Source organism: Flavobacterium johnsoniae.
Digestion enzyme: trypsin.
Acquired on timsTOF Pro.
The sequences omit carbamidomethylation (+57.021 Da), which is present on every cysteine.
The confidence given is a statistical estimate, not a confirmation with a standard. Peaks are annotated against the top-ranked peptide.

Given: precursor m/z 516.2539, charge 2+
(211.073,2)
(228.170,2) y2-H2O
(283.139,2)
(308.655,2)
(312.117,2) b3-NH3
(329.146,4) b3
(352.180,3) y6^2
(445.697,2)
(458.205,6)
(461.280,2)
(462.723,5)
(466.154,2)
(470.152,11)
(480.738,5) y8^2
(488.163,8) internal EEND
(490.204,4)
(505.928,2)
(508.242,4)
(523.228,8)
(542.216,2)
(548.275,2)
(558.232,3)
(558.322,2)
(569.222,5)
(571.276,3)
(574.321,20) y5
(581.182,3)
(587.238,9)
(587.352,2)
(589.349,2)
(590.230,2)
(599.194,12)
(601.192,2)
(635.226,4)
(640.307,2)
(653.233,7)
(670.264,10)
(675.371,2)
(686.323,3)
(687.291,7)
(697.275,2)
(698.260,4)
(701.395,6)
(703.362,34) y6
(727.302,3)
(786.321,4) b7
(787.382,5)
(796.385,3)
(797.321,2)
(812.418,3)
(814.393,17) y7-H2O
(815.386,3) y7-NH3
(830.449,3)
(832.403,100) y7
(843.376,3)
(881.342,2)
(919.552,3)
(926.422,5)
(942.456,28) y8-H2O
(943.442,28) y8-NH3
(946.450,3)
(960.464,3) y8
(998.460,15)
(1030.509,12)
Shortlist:
#1 AQEENDVVK	99%
Formula: C42H70N12O18 | Theoretical neutral mass: 1030.4931 Da | Order taken from the database: N5-V7, V8-K9